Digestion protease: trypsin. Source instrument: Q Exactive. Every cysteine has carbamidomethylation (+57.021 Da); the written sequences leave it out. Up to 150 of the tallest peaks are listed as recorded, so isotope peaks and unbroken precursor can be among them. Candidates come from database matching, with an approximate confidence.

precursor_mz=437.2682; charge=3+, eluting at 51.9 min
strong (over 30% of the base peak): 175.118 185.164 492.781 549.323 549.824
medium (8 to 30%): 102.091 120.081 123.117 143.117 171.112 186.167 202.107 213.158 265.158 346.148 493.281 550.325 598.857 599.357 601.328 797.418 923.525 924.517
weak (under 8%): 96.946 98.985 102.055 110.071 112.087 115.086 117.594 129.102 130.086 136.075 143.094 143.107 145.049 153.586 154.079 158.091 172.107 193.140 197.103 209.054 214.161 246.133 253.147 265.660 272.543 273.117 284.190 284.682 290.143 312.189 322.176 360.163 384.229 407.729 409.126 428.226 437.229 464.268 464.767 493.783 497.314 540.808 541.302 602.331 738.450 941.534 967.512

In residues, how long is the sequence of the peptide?
Peptide length = 12 residues.

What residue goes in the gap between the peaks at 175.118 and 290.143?
Peak-to-peak difference 115.025; matches aspartate (D), residue mass 115.027.

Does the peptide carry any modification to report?
No modifications to list.

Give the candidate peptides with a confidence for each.
LVLGIGRPLTDR
How sure: 99%
Other candidates: none in contention

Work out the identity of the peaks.
112.087 [Imm-R-NH3], 143.117 [internal-LG-CO], 158.091 [y1-NH3], 171.112 [internal-LG], 175.118 [y1], 185.164 [a2], 186.167 [a2 iso1], 213.158 [b2], 214.161 [b2 iso1], 273.117 [y2-NH3], 290.143 [y2], 312.189 [internal-PLT], 407.729 [y7²⁺], 464.268 [y8²⁺], 464.767 [y8²⁺ iso1], 492.781 [y9²⁺], 493.281 [y9²⁺ iso1], 493.783 [y9²⁺ iso2], 540.808 [y10-NH3²⁺], 549.323 [y10²⁺], 549.824 [y10²⁺ iso1], 550.325 [y10²⁺ iso2], 598.857 [y11²⁺], 599.357 [y11²⁺ iso1], 601.328 [y5], 602.331 [y5 iso1], 797.418 [y7-NH3]

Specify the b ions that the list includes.
b2.